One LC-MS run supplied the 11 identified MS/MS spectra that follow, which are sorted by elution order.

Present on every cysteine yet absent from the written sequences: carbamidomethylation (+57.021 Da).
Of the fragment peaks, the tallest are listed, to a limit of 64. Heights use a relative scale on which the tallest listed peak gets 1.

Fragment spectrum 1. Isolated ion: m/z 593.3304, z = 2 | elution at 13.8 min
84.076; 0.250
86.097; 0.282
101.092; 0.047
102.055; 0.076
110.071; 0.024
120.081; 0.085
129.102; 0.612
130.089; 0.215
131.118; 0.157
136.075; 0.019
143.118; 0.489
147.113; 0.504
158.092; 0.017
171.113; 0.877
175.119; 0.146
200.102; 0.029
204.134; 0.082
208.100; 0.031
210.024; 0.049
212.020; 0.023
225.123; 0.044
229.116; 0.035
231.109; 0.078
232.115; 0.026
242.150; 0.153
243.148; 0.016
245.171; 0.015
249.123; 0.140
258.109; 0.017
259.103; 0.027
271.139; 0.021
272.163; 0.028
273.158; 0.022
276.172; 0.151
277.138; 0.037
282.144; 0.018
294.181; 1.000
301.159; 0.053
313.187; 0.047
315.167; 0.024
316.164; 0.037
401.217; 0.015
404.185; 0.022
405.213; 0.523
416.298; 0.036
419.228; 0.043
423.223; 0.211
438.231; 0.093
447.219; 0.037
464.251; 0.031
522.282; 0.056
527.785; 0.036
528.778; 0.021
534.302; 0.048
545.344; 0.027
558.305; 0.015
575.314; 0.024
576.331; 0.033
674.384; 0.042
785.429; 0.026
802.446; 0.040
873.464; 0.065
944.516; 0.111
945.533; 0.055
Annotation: 175.119: y1 +R | 416.298: y3 +LK | 545.344: y4 +E | 674.384: y5 +E | 802.446: y6 +Q | 944.516: y8 +AA | 242.150: b2 +LQ | 313.187: b3 +A | 158.092: y1-NH3 | 464.251: y8-NH3++ | 527.785: y9-H2O++ | 225.123: b2-NH3 | 86.097: imm L/I | 102.055: imm E
Match: LQAAQEELKR, 90%
Modifications: none
Chemical formula: C50H88N16O17
Intensity explained: 14%
Bond coverage: 7 of 9
Measured neutral mass: 1184.646 Da

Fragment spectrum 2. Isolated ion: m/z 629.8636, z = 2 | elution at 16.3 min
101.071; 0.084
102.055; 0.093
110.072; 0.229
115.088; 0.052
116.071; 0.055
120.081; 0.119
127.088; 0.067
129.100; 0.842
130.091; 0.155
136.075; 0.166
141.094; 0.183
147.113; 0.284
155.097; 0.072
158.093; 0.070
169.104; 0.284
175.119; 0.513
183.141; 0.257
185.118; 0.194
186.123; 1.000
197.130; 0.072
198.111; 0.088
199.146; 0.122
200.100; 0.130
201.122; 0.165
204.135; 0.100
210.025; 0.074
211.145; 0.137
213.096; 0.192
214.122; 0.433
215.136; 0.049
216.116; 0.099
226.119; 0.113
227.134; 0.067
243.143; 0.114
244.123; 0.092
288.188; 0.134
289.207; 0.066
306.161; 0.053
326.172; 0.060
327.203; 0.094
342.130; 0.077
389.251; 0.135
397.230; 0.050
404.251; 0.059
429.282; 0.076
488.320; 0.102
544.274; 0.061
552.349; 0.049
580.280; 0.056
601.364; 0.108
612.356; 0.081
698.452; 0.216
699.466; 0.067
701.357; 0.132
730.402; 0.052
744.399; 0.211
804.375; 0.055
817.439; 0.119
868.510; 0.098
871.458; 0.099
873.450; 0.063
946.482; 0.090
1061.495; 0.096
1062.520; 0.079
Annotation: 147.113: y1 +K | 389.251: y3 +NK | 488.320: y4 +V | 698.452: y6 +PI | 214.122: b2 +NV | 327.203: b3 +L | 186.123: a2 | 552.349: internal PIVNK
Match: NVLSM(+15.99)PIVNKK, 99%
Modifications: oxidation on M5
Chemical formula: C55H99N15O16S
Intensity explained: 25%
Bond coverage: 6 of 10
Measured neutral mass: 1257.713 Da

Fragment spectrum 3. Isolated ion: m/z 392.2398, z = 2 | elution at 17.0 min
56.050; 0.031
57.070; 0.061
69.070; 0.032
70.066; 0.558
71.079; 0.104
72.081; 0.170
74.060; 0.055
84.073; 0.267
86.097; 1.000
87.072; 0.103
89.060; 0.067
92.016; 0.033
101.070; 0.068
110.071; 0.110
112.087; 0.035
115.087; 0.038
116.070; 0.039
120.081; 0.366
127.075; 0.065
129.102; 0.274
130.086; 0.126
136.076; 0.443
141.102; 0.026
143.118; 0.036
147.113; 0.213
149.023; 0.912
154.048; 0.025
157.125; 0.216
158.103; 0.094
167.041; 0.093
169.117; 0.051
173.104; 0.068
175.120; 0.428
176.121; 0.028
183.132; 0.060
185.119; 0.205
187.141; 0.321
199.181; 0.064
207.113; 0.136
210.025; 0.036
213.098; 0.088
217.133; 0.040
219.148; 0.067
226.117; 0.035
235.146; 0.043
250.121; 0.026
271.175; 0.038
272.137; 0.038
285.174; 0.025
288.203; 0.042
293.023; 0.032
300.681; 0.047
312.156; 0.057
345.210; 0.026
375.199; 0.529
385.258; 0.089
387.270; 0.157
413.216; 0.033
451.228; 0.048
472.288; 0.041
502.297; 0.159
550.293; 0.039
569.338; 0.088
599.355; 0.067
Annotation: 175.120: y1 +R | 288.203: y2 +I | 385.258: y3 +P | 472.288: y4 +S | 569.338: y5 +P | 285.174: y5++ | 271.175: y2-NH3 | 74.060: a1 | 187.141: a2 | 70.066: imm P | 86.097: imm L/I | 112.087: imm R-NH3
Match: TLPSPIR, 85% / something unlisted, 15%
Modifications: none
Chemical formula: C35H62N10O10
Intensity explained: 31%
Bond coverage: 5 of 6
Measured neutral mass: 782.465 Da

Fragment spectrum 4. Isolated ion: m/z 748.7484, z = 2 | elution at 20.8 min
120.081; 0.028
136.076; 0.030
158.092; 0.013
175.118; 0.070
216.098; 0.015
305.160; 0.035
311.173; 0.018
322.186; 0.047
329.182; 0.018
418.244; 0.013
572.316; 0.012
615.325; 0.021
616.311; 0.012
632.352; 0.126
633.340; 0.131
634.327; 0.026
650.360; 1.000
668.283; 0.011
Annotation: 175.118: y1 +R | 322.186: y2 +F | 668.283: y5 +CAD | 158.092: y1-NH3 | 305.160: y2-NH3 | 120.081: imm F | 136.076: imm Y
Match: YDCDCDCADFR, 90%
Modifications: only the fixed ones
Chemical formula: C58H81N17O24S3
Intensity explained: 14%
Bond coverage: 3 of 10
Measured neutral mass: 1495.482 Da

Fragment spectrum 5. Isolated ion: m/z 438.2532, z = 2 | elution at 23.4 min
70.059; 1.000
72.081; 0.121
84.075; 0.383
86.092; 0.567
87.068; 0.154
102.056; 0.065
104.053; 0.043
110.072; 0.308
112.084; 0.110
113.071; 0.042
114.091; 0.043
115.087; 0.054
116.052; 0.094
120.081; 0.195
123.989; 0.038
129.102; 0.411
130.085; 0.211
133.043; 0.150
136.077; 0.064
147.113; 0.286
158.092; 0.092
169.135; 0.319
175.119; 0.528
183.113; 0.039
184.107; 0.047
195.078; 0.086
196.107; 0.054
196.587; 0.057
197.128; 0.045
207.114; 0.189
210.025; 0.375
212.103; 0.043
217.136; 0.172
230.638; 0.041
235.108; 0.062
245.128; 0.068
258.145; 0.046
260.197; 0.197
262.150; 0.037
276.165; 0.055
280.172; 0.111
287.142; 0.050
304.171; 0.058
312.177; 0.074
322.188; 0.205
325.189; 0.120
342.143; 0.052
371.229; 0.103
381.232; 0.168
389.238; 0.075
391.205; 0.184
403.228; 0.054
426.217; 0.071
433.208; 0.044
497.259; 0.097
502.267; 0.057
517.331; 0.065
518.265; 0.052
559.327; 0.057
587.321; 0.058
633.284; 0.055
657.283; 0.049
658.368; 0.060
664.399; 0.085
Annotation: 147.113: y1 +K | 260.197: y2 +L | 389.238: y3 +E | 517.331: y4 +K | 664.399: y5 +F | 381.232: y6++ +P | 212.103: b2 +NP | 129.102: y1-H2O | 130.085: y1-NH3 | 371.229: y3-H2O | 195.078: b2-NH3 | 342.143: b3-NH3 | 184.107: a2 | 102.056: imm E | 120.081: imm F
Match: NPFKELK, 99%
Modifications: none
Chemical formula: C41H66N10O11
Intensity explained: 23%
Bond coverage: 6 of 6
Measured neutral mass: 874.492 Da

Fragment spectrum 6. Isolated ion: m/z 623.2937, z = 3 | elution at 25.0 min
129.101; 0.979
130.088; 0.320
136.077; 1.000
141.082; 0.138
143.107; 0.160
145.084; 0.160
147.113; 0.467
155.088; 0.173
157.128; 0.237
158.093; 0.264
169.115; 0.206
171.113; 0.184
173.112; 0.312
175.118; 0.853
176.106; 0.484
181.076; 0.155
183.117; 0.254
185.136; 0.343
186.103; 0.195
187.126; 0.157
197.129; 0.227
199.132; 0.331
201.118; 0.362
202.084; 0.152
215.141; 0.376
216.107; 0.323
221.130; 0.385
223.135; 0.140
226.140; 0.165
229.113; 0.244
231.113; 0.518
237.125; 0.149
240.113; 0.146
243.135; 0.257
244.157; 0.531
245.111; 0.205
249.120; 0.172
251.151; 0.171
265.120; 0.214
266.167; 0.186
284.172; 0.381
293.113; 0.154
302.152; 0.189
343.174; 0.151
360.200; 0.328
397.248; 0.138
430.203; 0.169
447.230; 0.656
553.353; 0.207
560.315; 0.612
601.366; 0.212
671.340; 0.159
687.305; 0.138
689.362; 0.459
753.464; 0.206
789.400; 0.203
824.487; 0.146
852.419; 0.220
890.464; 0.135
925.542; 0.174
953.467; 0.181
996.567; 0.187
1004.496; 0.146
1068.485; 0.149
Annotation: 175.118: y1 +R | 360.200: y4 +GGA | 447.230: y5 +S | 560.315: y6 +L | 689.362: y7 +E | 852.419: y8 +Y | 953.467: y9 +T | 1068.485: y10 +D | 243.135: b2 +IE | 687.305: b7 | 158.093: y1-NH3 | 343.174: y4-NH3 | 430.203: y5-NH3 | 671.340: y7-H2O | 215.141: a2 | 202.084: internal GSG | 136.077: imm Y
Match: IEGSGDQIDTYELSGGAR, 99%
Modifications: none
Chemical formula: C77H122N22O32
Intensity explained: 34%
Bond coverage: 10 of 17
Measured neutral mass: 1866.859 Da

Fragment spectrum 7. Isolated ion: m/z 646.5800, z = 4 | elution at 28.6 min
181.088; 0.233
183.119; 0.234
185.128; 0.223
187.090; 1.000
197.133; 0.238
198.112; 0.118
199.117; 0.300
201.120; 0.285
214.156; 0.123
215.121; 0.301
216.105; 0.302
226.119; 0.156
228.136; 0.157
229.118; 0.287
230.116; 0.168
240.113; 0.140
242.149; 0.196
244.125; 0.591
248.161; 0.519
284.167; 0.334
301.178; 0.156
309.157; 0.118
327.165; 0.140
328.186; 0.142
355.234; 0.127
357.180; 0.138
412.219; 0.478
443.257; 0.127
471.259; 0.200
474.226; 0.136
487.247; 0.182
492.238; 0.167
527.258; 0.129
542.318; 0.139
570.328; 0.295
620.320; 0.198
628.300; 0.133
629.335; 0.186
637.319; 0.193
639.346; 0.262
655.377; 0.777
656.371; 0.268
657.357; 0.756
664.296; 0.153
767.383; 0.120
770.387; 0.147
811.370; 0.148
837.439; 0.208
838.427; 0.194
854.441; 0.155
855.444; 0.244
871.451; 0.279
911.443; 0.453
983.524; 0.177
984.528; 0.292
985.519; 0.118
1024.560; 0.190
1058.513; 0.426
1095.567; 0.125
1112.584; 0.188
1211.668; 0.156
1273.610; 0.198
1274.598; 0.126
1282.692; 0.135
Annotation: 248.161: y2 +TK | 492.238: y4 +ED | 620.320: y5 +K | 767.383: y6 +F | 854.441: y7 +S | 911.443: y8 +G | 1058.513: y9 +F | 1273.610: y11 +SQ | 637.319: y11++ | 471.259: b5 | 570.328: b6 +V | 657.357: b7 +S | 855.444: b9 +PT | 983.524: b10 +Q | 474.226: y4-H2O | 628.300: y11-H2O++ | 639.346: b7-H2O | 837.439: b9-H2O | 838.427: b9-NH3 | 228.136: internal LGG | 309.157: internal PTQ-H2O | 327.165: internal PTQ | 328.186: internal IDV | 357.180: internal QID
Match: KLGGDVSPTQIDVSQFGSFKEDTK, 99%
Modifications: none
Chemical formula: C113H179N29O40
Intensity explained: 37%
Bond coverage: 13 of 23
Measured neutral mass: 2582.291 Da

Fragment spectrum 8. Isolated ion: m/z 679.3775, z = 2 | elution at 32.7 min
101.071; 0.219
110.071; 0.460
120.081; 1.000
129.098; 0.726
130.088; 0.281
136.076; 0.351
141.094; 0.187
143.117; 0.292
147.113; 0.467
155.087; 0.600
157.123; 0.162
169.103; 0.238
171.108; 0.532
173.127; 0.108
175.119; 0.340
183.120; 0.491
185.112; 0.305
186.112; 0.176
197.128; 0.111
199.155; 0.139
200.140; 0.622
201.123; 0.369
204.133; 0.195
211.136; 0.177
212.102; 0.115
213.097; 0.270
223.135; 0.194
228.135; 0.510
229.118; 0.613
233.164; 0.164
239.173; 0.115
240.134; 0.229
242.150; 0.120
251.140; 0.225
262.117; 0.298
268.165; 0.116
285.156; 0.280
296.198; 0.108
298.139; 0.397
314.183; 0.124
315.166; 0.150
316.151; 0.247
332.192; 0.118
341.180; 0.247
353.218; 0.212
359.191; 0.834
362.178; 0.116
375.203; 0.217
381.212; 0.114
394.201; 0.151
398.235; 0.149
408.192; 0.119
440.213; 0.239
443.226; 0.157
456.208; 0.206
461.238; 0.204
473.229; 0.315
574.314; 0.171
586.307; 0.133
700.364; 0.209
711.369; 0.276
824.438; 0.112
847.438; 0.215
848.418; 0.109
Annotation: 147.113: y1 +K | 359.191: y3 +PD | 473.229: y4 +N | 700.364: y6 +NI | 847.438: y7 +F | 398.235: b4 | 130.088: y1-NH3 | 341.180: y3-H2O | 456.208: y4-NH3 | 381.212: b4-NH3 | 143.117: a2 | 285.156: internal GLN | 375.203: internal NLF | 440.213: internal INPD | 120.081: imm F
Match: IGLNLFNINPDK, 99%
Modifications: none
Chemical formula: C62H100N16O18
Intensity explained: 29%
Bond coverage: 6 of 11
Measured neutral mass: 1356.740 Da
Further peaks fit a co-eluting peptide: IDSAPGLGDFLQLHIEQGK [z=3] - 204.133: y2 | 229.118: b2 | 316.151: b3 | 332.192: y3 | 461.238: y4 | 574.314: y5 | 711.369: b8

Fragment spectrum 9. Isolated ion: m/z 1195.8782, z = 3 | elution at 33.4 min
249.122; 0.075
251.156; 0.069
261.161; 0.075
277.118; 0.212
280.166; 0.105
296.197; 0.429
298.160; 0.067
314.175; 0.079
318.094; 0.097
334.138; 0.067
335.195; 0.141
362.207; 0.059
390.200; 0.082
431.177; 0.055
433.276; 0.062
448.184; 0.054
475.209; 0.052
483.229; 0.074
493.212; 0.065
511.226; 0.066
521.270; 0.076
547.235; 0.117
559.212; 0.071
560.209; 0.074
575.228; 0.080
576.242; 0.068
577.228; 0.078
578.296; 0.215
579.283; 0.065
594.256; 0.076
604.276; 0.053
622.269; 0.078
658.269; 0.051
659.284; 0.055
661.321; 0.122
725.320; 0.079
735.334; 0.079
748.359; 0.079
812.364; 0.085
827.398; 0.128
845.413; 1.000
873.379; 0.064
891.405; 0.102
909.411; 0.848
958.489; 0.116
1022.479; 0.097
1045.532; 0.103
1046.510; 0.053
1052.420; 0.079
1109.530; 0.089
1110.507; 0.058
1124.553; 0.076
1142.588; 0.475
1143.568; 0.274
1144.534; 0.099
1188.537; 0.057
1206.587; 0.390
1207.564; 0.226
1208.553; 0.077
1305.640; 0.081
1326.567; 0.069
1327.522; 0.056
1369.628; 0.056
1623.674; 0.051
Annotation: 335.195: y3 +TSK | 521.270: y4 +W | 578.296: y5 +G | 725.320: y6 +M(+15.99) | 812.364: y7 +S | 909.411: y8 +P | 1022.479: y9 +L | 1109.530: y10 +S | 1206.587: y11 +P | 1369.628: y12 +Y | 748.359: y7-CH4SO | 845.413: y8-CH4SO | 891.405: y8-H2O | 1045.532: y10-CH4SO | 1142.588: y11-CH4SO | 1305.640: y12-CH4SO | 296.197: b3-H2O | 318.094: internal SDD | 334.138: internal FEG | 362.207: internal TLF | 390.200: internal LFE | 431.177: internal LSDD | 448.184: internal GENF | 575.228: internal PSM(+15.99)GW
Match: VTLFEGENFQGCKFELSDDYPSLPSM(+15.99)GWTSK, 90%
Modifications: oxidation on M26
Chemical formula: C160H233N37O53S2
Intensity explained: 58%
Bond coverage: 10 of 30
Measured neutral mass: 3584.613 Da

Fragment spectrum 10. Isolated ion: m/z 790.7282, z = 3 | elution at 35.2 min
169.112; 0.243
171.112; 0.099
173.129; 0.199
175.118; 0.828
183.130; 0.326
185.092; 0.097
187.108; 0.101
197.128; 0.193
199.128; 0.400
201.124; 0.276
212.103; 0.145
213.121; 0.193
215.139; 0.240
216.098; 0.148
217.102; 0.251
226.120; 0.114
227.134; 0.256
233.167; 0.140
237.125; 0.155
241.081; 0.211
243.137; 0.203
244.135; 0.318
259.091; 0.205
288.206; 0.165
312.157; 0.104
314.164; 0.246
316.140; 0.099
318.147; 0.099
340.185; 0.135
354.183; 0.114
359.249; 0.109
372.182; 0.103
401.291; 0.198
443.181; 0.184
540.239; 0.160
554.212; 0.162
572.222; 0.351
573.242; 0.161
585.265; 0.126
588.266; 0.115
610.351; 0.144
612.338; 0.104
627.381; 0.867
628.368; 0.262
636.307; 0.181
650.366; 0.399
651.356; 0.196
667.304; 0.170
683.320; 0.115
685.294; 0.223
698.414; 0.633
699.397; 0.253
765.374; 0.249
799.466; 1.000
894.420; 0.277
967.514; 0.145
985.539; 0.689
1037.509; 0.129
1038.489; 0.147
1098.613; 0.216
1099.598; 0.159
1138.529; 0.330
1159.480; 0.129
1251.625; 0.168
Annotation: 175.118: y1 +R | 288.206: y2 +L | 401.291: y3 +L | 627.381: y5 +PE | 698.414: y6 +A | 799.466: y7 +T | 985.539: y8 +W | 1098.613: y9 +L | 201.124: b2 +LS | 685.294: b6 | 1159.480: b10 | 610.351: y5-NH3 | 312.157: b3-H2O | 667.304: b6-H2O | 173.129: a2 | 340.185: internal PEL | 572.222: internal PSEEE
Match: LSEEEPSEEELLWTAPELLR, 99%
Modifications: none
Chemical formula: C105H164N24O38
Intensity explained: 42%
Bond coverage: 11 of 19
Measured neutral mass: 2369.163 Da

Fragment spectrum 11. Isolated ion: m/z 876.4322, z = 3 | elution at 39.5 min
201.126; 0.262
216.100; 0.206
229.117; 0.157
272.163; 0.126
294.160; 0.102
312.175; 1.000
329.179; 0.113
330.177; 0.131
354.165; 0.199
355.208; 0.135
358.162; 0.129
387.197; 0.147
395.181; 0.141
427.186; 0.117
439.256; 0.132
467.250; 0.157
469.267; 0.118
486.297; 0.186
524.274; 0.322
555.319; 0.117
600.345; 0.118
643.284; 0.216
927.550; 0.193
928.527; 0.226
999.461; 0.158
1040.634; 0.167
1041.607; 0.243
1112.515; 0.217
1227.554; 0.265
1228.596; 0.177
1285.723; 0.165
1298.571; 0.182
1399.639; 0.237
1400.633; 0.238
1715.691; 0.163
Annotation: 312.175: y2 +HR | 643.284: y5 +SED | 999.461: y8 +QEV | 1112.515: y9 +L | 1227.554: y10 +D | 1399.639: y12 +TA | 272.163: b3 +TAV | 427.186: y7-H2O++ | 329.179: internal SQL | 358.162: internal DLE | 1400.633: y12 13C
Match: TAVDLESLASQLTADLQEVSEDHR, 90%
Modifications: none
Chemical formula: C109H179N31O44
Intensity explained: 40%
Bond coverage: 7 of 23
Measured neutral mass: 2626.275 Da

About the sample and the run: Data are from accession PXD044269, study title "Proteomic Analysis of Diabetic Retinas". Organism of origin: Mus musculus. Sample conditions: strain: C57BL/6J; material: retina; extract: global proteome (no glycan enrichment). Cleavage enzyme: trypsin. Data acquired on LTQ Orbitrap Velos.